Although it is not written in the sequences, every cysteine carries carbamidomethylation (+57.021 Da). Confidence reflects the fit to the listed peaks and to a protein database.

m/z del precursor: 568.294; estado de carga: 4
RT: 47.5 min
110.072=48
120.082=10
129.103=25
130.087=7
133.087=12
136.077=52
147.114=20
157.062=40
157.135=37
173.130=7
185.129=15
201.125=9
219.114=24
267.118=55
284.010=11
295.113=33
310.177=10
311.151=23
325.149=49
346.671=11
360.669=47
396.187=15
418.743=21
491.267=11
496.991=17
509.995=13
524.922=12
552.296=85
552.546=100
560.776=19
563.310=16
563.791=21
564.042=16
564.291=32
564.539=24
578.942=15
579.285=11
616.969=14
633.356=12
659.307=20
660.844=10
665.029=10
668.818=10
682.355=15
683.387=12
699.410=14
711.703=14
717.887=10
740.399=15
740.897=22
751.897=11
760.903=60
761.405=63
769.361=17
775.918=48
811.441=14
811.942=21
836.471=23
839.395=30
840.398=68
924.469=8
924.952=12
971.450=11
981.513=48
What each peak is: {"147.114": "y1", "310.177": "y2", "699.410": "y5", "836.471": "y6", "418.743": "y6(2+)", "633.356": "y10(2+)", "740.399": "y12(2+)", "775.918": "y13(2+)", "811.441": "y14(2+)", "711.703": "y18(3+)", "325.149": "b5(2+)", "360.669": "b6(2+)", "396.187": "b7(2+)", "578.942": "b15(3+)", "129.103": "y1-18", "130.087": "y1-17", "659.307": "b12-18(2+)", "552.296": "precursor-64(4+)", "563.791": "precursor-18(4+)", "564.042": "precursor-17(4+)", "110.072": "imm(H)", "136.077": "imm(Y)", "552.546": "precursor-64(4+) isotope", "564.291": "precursor-17(4+) isotope", "564.539": "precursor-17(4+) 2nd isotope", "740.897": "y12(2+) isotope", "811.942": "y14(2+) isotope"}
Interpretation: HNLM[Oxidation]HAADVTQTVHYLLYK (near certain)
Modifications: oxidation on M4; Monoisotopic mass: 2269.1314 Da; Explained intensity: 50%; Cleavages seen: 10 of 18; Organism: Homo sapiens; Measured neutral mass: 2269.147 Da

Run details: Organism: Homo sapiens. Fragmentation technique: HCD.